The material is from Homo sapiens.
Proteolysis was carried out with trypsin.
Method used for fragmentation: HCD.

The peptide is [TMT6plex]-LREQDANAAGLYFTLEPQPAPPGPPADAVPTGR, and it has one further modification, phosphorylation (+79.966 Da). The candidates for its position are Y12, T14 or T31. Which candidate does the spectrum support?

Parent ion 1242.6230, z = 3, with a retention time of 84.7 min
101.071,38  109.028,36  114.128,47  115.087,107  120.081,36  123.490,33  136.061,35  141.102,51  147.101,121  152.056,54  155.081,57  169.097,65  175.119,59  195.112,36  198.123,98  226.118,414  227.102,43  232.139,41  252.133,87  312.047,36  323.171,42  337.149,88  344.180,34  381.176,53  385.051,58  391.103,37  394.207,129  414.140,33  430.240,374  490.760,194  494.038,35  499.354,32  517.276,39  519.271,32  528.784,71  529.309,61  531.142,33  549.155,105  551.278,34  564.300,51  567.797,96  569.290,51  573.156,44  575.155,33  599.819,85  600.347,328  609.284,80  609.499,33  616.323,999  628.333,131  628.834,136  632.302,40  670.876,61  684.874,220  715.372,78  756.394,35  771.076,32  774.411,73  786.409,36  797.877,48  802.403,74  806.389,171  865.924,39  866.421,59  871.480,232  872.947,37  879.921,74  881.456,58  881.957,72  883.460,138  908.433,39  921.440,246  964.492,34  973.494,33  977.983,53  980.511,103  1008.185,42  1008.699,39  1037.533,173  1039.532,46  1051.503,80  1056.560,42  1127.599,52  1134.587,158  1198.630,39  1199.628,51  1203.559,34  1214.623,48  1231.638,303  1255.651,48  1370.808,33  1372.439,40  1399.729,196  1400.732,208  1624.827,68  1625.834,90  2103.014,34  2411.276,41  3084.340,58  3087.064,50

Site: Y12. Peptide: [TMT6plex]-LREQDANAAGLY[Phospho]FTLEPQPAPPGPPADAVPTGR. b12++ at 806.389 and b13++ at 879.921: consistent with Y12, not with T14. Placement on Y12 fits y4+ at 430.240, y6+ at 600.347 and y13++ at 616.323; placement on T31 does not.

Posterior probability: 98%
Fragment ions:
* 101.071 = immonium Q
* 120.081 = immonium F
* 141.102 = PA-CO internal
* 155.081 = PG internal
* 169.097 = PA internal
* 175.119 = y1+
* 195.112 = PP internal
* 198.123 = PQ-CO internal
* 226.118 = PQ internal
* 227.102 = EP internal
* 232.139 = y2+
* 252.133 = PPG internal
* 323.171 = PQP internal
* 344.180 = TLE internal
* 381.176 = PPAD internal
* 391.103 = Y[Phospho]F internal
* 394.207 = PQPA internal
* 414.140 = GLY[Phospho] internal
* 430.240 = y4+
* 490.760 = y10++
* 499.354 = b2+
* 517.276 = PAPPGP internal
* 519.271 = y11++
* 528.784 = b7++
* 529.309 = y5+
* 551.278 = PPADAV internal
* 564.300 = b8++
* 567.797 = y12++
* 599.819 = b9++
* 600.347 = y6+
* 616.323 = y13++
* 628.333 = b10++
* 628.834 = b10++ isotope
* 684.874 = b11++
* 715.372 = y7+
* 786.409 = y8+
* 797.877 = b12-NH3++
* 806.389 = b12++
* 871.480 = b5+
* 879.921 = b13++
* 883.460 = y9+
* 921.440 = b14-H2O++
* 977.983 = b15-H2O++
* 980.511 = y10+
* 1037.533 = y11+
* 1039.532 = b7-NH3+
* 1051.503 = b16++
* 1056.560 = b7+
* 1127.599 = b8+
* 1134.587 = y12+
* 1198.630 = b9+
* 1199.628 = b9+ isotope
* 1214.623 = y13-NH3+
* 1231.638 = y13+
* 1255.651 = b10+
* 1399.729 = y15+
* 1400.732 = y15+ isotope
* 1624.827 = y17+
* 1625.834 = y17+ isotope